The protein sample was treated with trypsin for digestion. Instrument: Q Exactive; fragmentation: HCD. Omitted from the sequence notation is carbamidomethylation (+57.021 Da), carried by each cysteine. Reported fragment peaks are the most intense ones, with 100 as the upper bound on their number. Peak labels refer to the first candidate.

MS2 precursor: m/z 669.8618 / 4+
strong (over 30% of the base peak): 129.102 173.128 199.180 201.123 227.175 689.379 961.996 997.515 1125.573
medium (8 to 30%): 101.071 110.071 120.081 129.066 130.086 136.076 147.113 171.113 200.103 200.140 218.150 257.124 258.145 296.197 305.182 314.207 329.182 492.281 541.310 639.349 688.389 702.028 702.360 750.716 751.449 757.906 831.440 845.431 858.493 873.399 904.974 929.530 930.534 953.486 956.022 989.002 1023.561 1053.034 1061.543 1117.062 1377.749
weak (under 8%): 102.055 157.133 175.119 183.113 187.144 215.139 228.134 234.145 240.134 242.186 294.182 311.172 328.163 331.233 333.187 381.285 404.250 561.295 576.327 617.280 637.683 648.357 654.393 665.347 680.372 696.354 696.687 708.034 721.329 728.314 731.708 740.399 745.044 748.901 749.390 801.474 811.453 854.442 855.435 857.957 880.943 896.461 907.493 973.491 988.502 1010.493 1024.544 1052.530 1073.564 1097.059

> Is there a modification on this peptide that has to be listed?
No, none.

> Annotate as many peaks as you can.
imm Q: 101.071
imm E: 102.055
imm H: 110.071
imm F: 120.081
internal-GA: 129.066
y1-H2O: 129.102
y1-NH3: 130.086
y1: 147.113
internal-LG: 171.113
internal-LS-CO: 173.128
internal-LS-H2O: 183.113
a2: 199.180
internal-AQ: 200.103
internal-LS: 201.123
b2: 227.175
y2: 234.145
internal-EK-H2O: 240.134
internal-GAQ: 257.124
internal-EK: 258.145
b3-H2O: 296.197
y3: 305.182
b3: 314.207
internal-GAQA: 328.163
internal-SLGA: 329.182
y4: 404.250
y5: 541.310
y11^2: 576.327
y6: 654.393
y18^3: 665.347
y13-H2O^2: 680.372
y13^2: 689.379
y19^3: 708.034
y20^3: 731.708
y14-H2O^2: 748.901
y14-NH3^2: 749.390
y21^3: 750.716
y7: 751.449
y14^2: 757.906
y15^2: 831.440
y16-NH3^2: 896.461
y16^2: 904.974
y17-NH3^2: 953.486
y17^2: 961.996
y18-H2O^2: 988.502
y18-NH3^2: 989.002
y18^2: 997.515
y10: 1023.561
y19-H2O^2: 1052.530
y19-NH3^2: 1053.034
y19^2: 1061.543
y20^2: 1097.059
y21-NH3^2: 1117.062
y21^2: 1125.573
y13: 1377.749

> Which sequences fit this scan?
LLSLGAQANFFHPEKGNTPLHVASK - 99%
Probably mixed in: LKQMFGNADM[+15.9949]NTFPTFK (3+, m/z 669.32): b2 242.186, y2 294.182, y4 492.281, y5 639.349, b5 648.357, y6 740.399, y7 854.442